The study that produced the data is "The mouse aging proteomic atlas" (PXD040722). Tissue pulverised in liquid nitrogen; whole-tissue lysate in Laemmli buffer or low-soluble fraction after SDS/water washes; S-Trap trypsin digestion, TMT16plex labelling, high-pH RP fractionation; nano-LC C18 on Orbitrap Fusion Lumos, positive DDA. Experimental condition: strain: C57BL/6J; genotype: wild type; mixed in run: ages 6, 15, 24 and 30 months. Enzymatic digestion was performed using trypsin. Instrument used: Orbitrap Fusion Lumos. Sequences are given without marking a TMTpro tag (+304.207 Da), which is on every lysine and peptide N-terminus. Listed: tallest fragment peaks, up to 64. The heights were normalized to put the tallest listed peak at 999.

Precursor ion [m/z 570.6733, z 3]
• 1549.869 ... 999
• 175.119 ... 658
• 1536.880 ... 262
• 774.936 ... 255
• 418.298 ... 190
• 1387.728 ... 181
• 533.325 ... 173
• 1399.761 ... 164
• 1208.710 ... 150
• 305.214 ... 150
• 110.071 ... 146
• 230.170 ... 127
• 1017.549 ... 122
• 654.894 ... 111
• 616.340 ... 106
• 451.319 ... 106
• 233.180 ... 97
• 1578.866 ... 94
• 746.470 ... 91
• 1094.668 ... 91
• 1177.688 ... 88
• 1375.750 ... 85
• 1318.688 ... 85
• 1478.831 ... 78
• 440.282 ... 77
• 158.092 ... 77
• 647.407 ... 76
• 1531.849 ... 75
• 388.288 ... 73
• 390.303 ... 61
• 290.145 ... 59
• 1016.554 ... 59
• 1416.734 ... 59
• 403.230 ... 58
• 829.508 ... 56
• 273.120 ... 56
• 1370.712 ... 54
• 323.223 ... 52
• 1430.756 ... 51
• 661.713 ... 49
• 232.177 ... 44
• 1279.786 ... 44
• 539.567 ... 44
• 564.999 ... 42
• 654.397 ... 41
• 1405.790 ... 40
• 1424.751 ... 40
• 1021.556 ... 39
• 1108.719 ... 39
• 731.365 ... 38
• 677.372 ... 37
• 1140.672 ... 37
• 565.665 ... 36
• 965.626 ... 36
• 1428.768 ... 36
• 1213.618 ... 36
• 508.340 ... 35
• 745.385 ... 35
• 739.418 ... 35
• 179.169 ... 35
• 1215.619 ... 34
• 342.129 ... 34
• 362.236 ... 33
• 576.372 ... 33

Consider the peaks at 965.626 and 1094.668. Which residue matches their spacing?
Observed 129.042, residue mass 129.043, matched to glutamate (E).

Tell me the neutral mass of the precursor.
It is 1708.998 Da, since (m/z − 1.00728) × 3 gives that value.

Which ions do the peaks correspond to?
* 175.119 = y1
* 418.298 = b1
* 533.325 = b2
* 1208.710 = b5
* 305.214 = intact tag
* 616.340 = y5
* 1094.668 = b4
* 1177.688 = y7
* 158.092 = y1-NH3
* 390.303 = a1
* 290.145 = y2
* 403.230 = y3
* 273.120 = y2-NH3
* 564.999 = precursor-NH3+++
* 654.397 = b6++
* 965.626 = b3
* 745.385 = y6

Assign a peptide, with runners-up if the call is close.
- LDKENVLDR: 99%

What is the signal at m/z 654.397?
m/z 654.397 is identified as b6++, representing the first 6 residues (LDKENV), charge 2+.

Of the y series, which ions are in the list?
y1, y2, y3, y5, y6 and y7.

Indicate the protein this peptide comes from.
Tropomyosin alpha-3 chain (Tpm3, P21107), residues 14 to 22.